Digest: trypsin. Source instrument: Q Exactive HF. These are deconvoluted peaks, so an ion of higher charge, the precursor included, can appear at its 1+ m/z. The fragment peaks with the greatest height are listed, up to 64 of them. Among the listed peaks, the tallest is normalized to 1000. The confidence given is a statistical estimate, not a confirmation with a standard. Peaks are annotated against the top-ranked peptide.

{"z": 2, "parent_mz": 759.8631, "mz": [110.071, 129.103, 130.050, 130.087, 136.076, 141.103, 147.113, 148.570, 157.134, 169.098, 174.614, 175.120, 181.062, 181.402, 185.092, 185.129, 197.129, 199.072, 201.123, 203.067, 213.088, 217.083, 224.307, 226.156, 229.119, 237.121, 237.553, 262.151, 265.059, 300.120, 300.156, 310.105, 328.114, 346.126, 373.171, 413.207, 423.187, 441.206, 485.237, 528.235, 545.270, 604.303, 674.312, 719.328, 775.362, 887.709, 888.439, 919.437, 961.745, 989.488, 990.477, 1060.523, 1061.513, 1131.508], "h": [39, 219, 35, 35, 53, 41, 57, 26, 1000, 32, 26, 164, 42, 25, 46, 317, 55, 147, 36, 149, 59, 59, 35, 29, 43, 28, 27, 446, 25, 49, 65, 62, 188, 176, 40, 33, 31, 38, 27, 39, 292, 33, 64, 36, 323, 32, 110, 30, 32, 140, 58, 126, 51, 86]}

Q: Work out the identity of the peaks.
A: 175.120 (y1), 262.151 (y2), 545.270 (y5), 674.312 (y6), 775.362 (y7), 888.439 (y8), 989.488 (y9), 1060.523 (y10), 217.083 (b2), 346.126 (b3), 528.235 (y5-NH3), 199.072 (b2-H2O), 328.114 (b3-H2O), 441.206 (b4-H2O), 141.103 (internal-PA-CO), 157.134 (internal-IA-CO), 169.098 (internal-PA), 185.129 (internal-IA), 203.067 (internal-DS)

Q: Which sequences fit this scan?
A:
1. ESEIATITEPADSR | probable, 90%

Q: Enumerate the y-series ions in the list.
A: y1, y2, y5, y6, y7, y8, y9 and y10.